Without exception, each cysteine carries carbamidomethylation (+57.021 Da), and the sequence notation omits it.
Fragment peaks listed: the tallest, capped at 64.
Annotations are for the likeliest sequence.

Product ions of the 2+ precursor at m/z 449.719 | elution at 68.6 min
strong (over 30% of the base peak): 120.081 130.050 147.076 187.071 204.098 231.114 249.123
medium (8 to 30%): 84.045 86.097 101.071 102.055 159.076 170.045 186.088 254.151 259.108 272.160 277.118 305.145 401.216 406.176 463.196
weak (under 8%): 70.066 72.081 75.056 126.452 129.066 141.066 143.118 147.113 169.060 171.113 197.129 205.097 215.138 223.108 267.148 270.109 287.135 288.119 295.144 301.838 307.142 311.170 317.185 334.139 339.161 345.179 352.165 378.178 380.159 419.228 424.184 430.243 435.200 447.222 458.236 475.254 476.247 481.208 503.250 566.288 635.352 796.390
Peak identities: y1 147.076; y2 204.098; y3 305.145; y5 475.254; b2 277.118; b3 424.184; b4 481.208; y1-H2O 129.066; y1-NH3 130.050; y2-H2O 186.088; y2-NH3 187.071; y3-H2O 287.135; y3-NH3 288.119; b2-H2O 259.108; b3-H2O 406.176; b4-H2O 463.196; a1 102.055; a2 249.123; internal-TG-H2O 141.066; internal-GL-CO 143.118; internal-TG 159.076; internal-GL 171.113; internal-LT-H2O 197.129; internal-FG 205.097; internal-LT 215.138; internal-GLT-H2O 254.151; internal-FF-CO 267.148; internal-GLT 272.160; internal-FF 295.144; internal-FFG 352.165; internal-FGLT 419.228; immonium E-H2O 84.045; immonium L/I 86.097; immonium Q 101.071; immonium F 120.081
Peptide call: EFFGLTGQ - 99%
Modified residues: none; Calculated mass: 897.4232 Da; Explained intensity: 80%; Cleavages seen: 6 of 7; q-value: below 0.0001; From protein: Uncharacterized protein (SMACR_08466, A0A8S8ZC43); Protein's organism: Sordaria macrospora

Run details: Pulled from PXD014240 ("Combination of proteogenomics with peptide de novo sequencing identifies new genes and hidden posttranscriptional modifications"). Biological source: Sordaria macrospora. Sample conditions: strain: R19027 (wild type); genotype: wild type; genome: PRJNA391581; material: mycelium; time: 7 days; medium: BMM liquid medium; method: trypsin digestion, pH 8. Peptides were generated by digestion with trypsin.